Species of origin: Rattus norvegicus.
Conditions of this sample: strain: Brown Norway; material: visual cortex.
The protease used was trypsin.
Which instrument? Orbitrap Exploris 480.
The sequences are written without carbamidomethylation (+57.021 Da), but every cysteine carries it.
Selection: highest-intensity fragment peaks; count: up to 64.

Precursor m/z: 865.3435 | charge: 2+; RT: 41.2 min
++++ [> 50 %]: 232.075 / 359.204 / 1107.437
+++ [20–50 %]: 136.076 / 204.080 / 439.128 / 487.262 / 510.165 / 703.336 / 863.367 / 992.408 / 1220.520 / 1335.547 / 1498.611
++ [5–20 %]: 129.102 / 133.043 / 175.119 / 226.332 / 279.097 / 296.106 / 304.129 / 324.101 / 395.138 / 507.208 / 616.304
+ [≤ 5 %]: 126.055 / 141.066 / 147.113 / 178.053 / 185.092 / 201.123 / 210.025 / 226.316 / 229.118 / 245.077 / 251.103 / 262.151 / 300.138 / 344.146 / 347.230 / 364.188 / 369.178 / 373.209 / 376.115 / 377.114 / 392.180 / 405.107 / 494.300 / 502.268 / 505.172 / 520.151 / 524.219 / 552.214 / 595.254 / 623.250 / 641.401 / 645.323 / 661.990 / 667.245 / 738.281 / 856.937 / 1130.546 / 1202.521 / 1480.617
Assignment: ACYDIDECSEQPSR (99%)
Modified residues: only the fixed ones
Calculated monoisotopic mass: 1728.6719 Da
Matched intensity: 89%
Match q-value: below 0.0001
Source protein: Nidogen 1 (Nid1, F1LM84)
Position in protein: 706-719
Taxon: Rattus norvegicus
Order not fixed by the main ion series: A1-C2
Peaks accounted for:
ion	m/z
imm C(cam)	133.04
imm Y	136.08
y1	175.12
PS internal	185.09
DI-CO internal	201.12
a2	204.08
DI internal	229.12
b2	232.08
DE internal	245.08
YD-CO internal	251.10
y2	262.15
YD internal	279.10
CY-CO internal	296.11
CY internal	324.10
DID internal	344.15
y3	359.20
ECS internal	377.11
YDI internal	392.18
b3	395.14
DEC internal	405.11
CYD internal	439.13
y4	487.26
CSEQ internal	505.17
YDID internal	507.21
b4	510.17
CYDI internal	552.21
a5	595.25
y5	616.30
b5	623.25
y6	703.34
b6	738.28
y7	863.37
y8	992.41
y9	1107.44
y10-H2O	1202.52
y10	1220.52
y11	1335.55
y12	1498.61